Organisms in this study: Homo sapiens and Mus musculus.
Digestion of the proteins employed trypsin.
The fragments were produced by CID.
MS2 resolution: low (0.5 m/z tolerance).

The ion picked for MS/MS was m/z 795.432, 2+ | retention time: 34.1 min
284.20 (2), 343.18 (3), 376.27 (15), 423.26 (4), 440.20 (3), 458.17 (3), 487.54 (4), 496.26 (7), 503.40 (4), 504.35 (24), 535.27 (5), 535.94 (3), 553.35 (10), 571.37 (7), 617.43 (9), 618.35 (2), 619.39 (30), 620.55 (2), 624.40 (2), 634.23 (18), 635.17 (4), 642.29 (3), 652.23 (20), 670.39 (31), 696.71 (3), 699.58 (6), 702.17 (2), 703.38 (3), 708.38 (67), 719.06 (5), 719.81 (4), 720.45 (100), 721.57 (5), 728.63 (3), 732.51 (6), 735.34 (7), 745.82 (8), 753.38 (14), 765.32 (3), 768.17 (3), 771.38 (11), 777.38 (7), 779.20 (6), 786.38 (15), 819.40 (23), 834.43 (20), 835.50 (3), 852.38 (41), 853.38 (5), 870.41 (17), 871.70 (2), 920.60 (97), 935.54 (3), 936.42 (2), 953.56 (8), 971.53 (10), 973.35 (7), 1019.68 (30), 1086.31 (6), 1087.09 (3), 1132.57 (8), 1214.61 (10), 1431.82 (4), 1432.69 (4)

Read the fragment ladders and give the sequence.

Taking the precursor at m/z 795.432 with its charge of 2+, we get a neutral mass of 1588.849 Da.

y series, reading in from the C-terminus, initial value water plus a proton (19.018):
y1 376.27: +357.25 = K(+229.16)
y2 504.35: +128.08 = Q
y3 619.39: +115.04 = D
y4 720.45: +101.06 = T
y5 819.40: +98.95 = V
y6 920.60: +101.20 = T
y7 1019.68: +99.08 = V
Beyond the last y ion, up to the whole peptide (MH+): 570.18 = a gap (residues unknown)

b-ion ladder, read starting at the N-terminus, from a single proton (1.007):
b 343.18: +342.17 = maybe R + W; order not shown
b 458.17: +114.99 = D
b 571.37: +113.20 = L/I
b 670.39: +99.02 = V
b 771.38: +100.99 = T
b 870.41: +99.03 = V
b 971.53: +101.12 = T
b 1214.61: +243.08 = maybe D + Q, or E + N, or G + W, or R + S; order not shown
Going from the last b ion to the whole peptide (MH+ minus water): 357.24 = K(+229.16)

That gives (342.17 Da)DLVTVTDQK(tmt); these steps do not settle the rest. I and L are not distinguished.

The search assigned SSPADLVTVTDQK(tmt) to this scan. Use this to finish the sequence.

SSPA accounts for the 342.17 gap (calc. 342.154).
Total: 1588.851 Da calculated, 1588.849 Da from the precursor.

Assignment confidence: high
Assignments: 343.18 -> b4, 376.27 -> y1, 440.20 -> b5-H2O, 458.17 -> b5, 504.35 -> y2, 553.35 -> b6-H2O, 571.37 -> b6, 619.39 -> y3, 620.55 -> y3 13C, 624.40 -> y9++, 652.23 -> b7-H2O, 670.39 -> b7, 703.38 -> y4-NH3, 708.38 -> y11++, 720.45 -> y4, 721.57 -> y4 13C, 753.38 -> b8-H2O, 771.38 -> b8, 786.38 -> prec-H2O++, 819.40 -> y5, 852.38 -> b9-H2O, 853.38 -> b9-H2O 13C, 870.41 -> b9, 920.60 -> y6, 953.56 -> b10-H2O, 971.53 -> b10, 1019.68 -> y7, 1214.61 -> b12